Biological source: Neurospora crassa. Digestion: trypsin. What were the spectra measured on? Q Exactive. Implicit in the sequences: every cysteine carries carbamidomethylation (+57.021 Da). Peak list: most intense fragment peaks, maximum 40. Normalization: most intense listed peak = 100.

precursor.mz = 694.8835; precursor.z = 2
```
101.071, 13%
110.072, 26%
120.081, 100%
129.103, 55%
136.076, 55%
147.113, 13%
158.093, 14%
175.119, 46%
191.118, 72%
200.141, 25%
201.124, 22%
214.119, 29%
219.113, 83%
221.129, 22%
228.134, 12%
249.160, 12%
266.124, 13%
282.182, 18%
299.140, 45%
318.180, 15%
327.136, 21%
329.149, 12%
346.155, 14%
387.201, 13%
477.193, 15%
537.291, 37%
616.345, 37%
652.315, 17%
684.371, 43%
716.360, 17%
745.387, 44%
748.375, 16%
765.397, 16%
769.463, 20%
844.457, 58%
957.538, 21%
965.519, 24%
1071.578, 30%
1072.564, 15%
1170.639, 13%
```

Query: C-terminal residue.
Lysine, K.

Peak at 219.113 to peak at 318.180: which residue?
The gap comes to 99.067. The residue that fits is valine (V), residue mass 99.068.

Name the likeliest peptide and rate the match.
AFVNLVETRPDK (99%)

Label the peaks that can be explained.
120.081: imm(F), 129.103: y1-H2O, 147.113: y1, 191.118: a2, 200.141: int. NL-CO, 214.119: int. VN, 219.113: b2, 228.134: int. NL, 318.180: b3, 387.201: int. ETR, 616.345: y5, 745.387: y6, 844.457: y7, 957.538: y8, 1071.578: y9, 1170.639: y10

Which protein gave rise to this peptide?
Importin beta-2 subunit (NCU03690, Q1K804), residues 251 to 262.

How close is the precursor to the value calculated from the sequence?
The computed m/z is 694.8803; the error is therefore +4.7 ppm.

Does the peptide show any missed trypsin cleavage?
It has none.

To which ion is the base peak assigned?
The peak at m/z 120.081 comes from imm(F), that is, the immonium ion of phenylalanine.